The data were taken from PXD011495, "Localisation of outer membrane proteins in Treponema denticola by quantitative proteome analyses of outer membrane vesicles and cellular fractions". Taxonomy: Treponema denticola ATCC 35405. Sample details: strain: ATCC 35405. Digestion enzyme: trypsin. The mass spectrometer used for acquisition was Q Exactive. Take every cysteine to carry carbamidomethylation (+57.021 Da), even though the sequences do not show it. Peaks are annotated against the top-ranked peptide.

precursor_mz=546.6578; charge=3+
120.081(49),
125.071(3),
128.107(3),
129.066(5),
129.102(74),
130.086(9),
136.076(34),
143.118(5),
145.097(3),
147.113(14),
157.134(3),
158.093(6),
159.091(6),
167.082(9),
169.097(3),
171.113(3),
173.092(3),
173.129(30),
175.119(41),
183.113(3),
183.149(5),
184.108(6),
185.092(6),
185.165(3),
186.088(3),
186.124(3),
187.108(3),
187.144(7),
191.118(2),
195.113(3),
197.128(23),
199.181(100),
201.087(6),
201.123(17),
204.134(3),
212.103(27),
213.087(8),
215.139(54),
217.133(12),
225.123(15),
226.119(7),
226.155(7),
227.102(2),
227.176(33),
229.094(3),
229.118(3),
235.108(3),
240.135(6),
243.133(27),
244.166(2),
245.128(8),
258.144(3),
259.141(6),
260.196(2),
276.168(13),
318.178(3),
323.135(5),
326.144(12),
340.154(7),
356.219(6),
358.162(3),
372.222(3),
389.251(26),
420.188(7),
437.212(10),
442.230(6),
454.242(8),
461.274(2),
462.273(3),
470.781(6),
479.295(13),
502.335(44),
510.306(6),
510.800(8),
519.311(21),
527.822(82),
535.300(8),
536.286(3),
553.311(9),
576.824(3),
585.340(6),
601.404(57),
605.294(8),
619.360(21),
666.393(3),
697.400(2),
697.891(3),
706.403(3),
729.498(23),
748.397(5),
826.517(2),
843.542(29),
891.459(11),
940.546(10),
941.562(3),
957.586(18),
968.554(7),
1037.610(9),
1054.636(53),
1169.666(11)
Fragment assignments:
ion	m/z
y1-NH3	158.093
y1	175.119
internal PN-CO	184.108
internal DP-CO	185.092
y3-H2O 2+	186.124
internal LT-CO	187.144
internal LT-H2O	197.128
a2	199.181
internal LD-CO	201.123
internal PN	212.103
internal DP	213.087
internal LT	215.139
internal LE-H2O	225.123
b2	227.176
internal NN	229.094
internal LD	229.118
internal LE	243.133
y2-NH3	259.141
y2	276.168
internal PNN	326.144
b3	356.219
internal ELD	358.162
y3-NH3	372.222
y3	389.251
internal PNNK	454.242
y8-NH3 2+	470.781
y8 2+	479.295
y4	502.335
y9-NH3 2+	519.311
y9 2+	527.822
internal PNNKV	553.311
y10-NH3 2+	576.824
y10 2+	585.340
y5	601.404
internal PNNKVI	666.393
y12-H2O 2+	697.400
y12-NH3 2+	697.891
y12 2+	706.403
y6	729.498
y7-NH3	826.517
y7	843.542
b8-H2O	891.459
y8	957.586
y9-NH3	1037.610
y9	1054.636
y10	1169.666
Candidate sequences:
#1 ILELDPNNKVILTR, 99%
PTMs: none
Cleavages seen: 12 of 13
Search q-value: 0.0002
From protein: TPR domain protein (TDE_2073, Q73KZ4)
Observed mass: 1636.952 Da